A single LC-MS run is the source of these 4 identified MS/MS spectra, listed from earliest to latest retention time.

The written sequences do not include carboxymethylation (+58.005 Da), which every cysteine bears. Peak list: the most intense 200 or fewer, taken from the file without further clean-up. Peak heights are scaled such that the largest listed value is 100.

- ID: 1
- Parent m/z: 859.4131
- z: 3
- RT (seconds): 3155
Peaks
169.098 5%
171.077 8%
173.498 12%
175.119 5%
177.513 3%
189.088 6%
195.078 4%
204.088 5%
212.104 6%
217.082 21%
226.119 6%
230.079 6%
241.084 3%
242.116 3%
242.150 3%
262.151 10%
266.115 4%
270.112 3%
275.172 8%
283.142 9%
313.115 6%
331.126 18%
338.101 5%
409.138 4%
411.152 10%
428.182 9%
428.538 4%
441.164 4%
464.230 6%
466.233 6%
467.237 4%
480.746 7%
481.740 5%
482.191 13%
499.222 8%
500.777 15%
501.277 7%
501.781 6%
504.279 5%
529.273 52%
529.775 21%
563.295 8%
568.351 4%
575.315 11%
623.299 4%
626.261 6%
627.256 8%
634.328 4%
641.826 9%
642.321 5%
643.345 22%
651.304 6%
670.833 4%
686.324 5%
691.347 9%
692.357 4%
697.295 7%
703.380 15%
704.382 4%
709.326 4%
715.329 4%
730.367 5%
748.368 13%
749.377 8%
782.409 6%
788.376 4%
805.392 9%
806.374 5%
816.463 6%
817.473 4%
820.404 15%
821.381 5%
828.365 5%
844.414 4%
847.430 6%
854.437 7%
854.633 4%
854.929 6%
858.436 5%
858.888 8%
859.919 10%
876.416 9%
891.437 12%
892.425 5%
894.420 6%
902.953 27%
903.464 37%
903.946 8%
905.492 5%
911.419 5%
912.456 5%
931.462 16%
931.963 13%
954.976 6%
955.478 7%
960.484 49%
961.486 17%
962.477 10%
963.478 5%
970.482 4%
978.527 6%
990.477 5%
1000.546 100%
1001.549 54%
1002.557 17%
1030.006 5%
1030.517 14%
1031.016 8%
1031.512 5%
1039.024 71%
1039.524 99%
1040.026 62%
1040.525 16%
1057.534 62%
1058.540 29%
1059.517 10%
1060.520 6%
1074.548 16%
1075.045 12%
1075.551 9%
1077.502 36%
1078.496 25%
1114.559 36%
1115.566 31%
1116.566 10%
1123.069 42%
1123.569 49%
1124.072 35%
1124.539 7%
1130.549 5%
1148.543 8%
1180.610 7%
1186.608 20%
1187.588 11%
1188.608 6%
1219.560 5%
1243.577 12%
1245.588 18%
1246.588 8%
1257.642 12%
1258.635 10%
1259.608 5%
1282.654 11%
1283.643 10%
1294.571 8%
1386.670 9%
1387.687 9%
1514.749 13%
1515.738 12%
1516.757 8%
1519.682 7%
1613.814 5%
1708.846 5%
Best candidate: TDNPAPATGHVQEAADPSLQALESR selected as M+1 - 0.90
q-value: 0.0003; Protein match: Aminoacyl tRNA synthetase complex interacting multifunctional protein 2 (AIMP2, A0A8D1WTI3); Taxon: Sus scrofa
Identified fragments: y9 (1000.546); y20++ isotope (1039.524); y20++ (1039.024); y20++ 2nd isotope (1040.026); y9 isotope (1001.549); y22++ isotope (1123.569); y22++ (1123.069); y22-NH3++ (1114.559); y22++ 2nd isotope (1124.072); b2 (217.082); y11 (1186.608); b3 (331.126); y9 2nd isotope (1002.557); y20++ 3rd isotope (1040.525); y21++ (1074.548); y6 (703.380); y9++ (500.777); y20-NH3++ (1030.517); y14 (1514.749); b5-NH3 (482.191); y21++ isotope (1075.045); y12 (1257.642); y5 (575.315); y2 (262.151); b4-NH3 (411.152); y12 isotope (1258.635); b4 (428.182); internal NPA (283.142); y21++ 2nd isotope (1075.551); b5 (499.222); y20-NH3++ isotope (1031.016); internal PATGHV (563.295); b23-H2O++ (1148.543); y18++ isotope (955.478); y9++ isotope (501.277); internal PATGH (464.230); y9++ 2nd isotope (501.781); y7 (816.463); a2 (189.088); y18++ (954.976); b3-H2O (313.115); y20-NH3++ 2nd isotope (1031.512); y4 (504.279); y20-H2O++ (1030.006); y15 (1613.814); y1 (175.119); b14-H2O++ (686.324); b17-NH3++ (828.365); y7 isotope (817.473); y6 isotope (704.382)

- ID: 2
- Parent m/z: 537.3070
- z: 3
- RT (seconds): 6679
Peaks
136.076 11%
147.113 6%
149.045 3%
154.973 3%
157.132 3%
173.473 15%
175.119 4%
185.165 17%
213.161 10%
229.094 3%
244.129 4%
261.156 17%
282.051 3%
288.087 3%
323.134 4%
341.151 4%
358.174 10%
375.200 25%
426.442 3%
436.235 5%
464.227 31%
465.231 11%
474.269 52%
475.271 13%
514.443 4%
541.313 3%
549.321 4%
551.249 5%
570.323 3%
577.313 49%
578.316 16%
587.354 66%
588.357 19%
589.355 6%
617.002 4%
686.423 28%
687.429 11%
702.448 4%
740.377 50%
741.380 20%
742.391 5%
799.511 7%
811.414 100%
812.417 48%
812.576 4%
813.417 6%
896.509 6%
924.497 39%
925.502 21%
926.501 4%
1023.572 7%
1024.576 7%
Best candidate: (fo)-GLQHLYALVLVNNK - 0.85
Mass error: +0.2 ppm; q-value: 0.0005
Identified fragments: b7 (811.414); y5 (587.354); y4 (474.269); b6 (740.377); b5 (577.313); b7 isotope (812.417); b8 (924.497); b4 (464.227); y6 (686.423); y3 (375.200); b8 isotope (925.502); b6 isotope (741.380); y5 isotope (588.357); internal LV-CO (185.165); y2 (261.156); b5 isotope (578.316); y4 isotope (475.271); Y immonium (136.076); b4 isotope (465.231); y6 isotope (687.429); y3-NH3 (358.174); internal LV (213.161); b9 isotope (1024.576); y7 (799.511); b9 (1023.572); y1 (147.113); b7 2nd isotope (813.417); a8 (896.509); a4 (436.235); y2-NH3 (244.129); b8 2nd isotope (926.501); a5 (549.321); y5-NH3 (570.323); internal NN (229.094)

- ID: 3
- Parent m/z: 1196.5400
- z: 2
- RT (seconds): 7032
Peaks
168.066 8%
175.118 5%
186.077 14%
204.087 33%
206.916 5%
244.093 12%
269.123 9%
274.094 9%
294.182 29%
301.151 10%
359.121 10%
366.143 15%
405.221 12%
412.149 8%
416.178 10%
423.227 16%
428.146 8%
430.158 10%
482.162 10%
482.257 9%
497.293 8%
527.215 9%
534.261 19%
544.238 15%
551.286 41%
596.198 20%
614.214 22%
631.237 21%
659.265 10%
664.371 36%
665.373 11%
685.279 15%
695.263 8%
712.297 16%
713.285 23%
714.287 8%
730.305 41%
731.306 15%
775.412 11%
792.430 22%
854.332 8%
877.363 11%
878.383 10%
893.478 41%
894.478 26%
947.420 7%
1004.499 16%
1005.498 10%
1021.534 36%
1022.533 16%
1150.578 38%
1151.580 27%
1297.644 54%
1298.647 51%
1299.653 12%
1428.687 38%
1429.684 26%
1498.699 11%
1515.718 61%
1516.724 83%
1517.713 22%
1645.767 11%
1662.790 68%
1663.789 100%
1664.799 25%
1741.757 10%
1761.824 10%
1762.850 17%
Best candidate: ADGAN(deam)SNVFSMFEQTQIQEFK - 0.95
Mass error: -1.4 ppm; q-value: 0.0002; Protein match: MYL2 (MYL2, Q8MHY0); Taxon: Sus scrofa
Identified fragments: y13 isotope (1663.789); y12 isotope (1516.724); y13 (1662.790); y12 (1515.718); y10 (1297.644); y10 isotope (1298.647); y4 (551.286); b8 (730.305); y7 (893.478); y9 (1150.578); y11 (1428.687); y8 (1021.534); y5 (664.371); y2 (294.182); y9 isotope (1151.580); y7 isotope (894.478); y11 isotope (1429.684); y13 2nd isotope (1664.799); b8-NH3 (713.285); b7-NH3 (614.214); y6 (792.430); b7 (631.237); y4-NH3 (534.261); y8-NH3 (1004.499); b8-H2O (712.297); y8 isotope (1022.533); y3 (423.227); b8 isotope (731.306); b3 (244.093); y10 2nd isotope (1299.653); y3-H2O (405.221); b9 (877.363); y12-NH3 (1498.699); y13-NH3 (1645.767); y6-NH3 (775.412); y5 isotope (665.373); internal DGAN(deam) (359.121); b5 (430.158); y8-NH3 isotope (1005.498); internal N(deam)SNV (416.178); internal SNV (301.151); b8-NH3 isotope (714.287); b5-H2O (412.149)

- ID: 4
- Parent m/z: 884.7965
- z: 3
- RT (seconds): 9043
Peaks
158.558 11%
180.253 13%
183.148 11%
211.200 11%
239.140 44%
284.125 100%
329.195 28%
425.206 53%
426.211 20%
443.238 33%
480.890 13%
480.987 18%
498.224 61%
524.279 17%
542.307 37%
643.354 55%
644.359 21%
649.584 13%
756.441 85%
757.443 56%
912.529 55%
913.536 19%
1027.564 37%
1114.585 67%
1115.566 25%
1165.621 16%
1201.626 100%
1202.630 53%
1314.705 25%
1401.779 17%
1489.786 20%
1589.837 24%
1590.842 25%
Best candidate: (fo)-IPADVDPLTITSSLSSDGVLTVNGPR - 0.85
Mass error: +0.9 ppm; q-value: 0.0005
Identified fragments: internal PAD (284.125); y12 (1201.626); y7 (756.441); y11 (1114.585); internal PADVD (498.224); y7 isotope (757.443); y6 (643.354); y9 (912.529); b4 (425.206); y12 isotope (1202.630); b2 (239.140); y5 (542.307); y10 (1027.564); y4 (443.238); y3 (329.195); y16 isotope (1590.842); y13 (1314.705); y16 (1589.837); y6 isotope (644.359); b4 isotope (426.211); y9 isotope (913.536); b5 (524.279)

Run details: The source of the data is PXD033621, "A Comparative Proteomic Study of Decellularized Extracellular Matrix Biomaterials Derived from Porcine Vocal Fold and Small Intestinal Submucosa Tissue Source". Sample organism: Sus scrofa. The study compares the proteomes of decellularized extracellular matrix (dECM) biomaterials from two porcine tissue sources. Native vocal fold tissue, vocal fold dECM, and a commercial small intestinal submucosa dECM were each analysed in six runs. Recorded for this sample: material: vocal fold; treatment: decellularized. Cleaved with trypsin. Mass spectrometer: Orbitrap Fusion.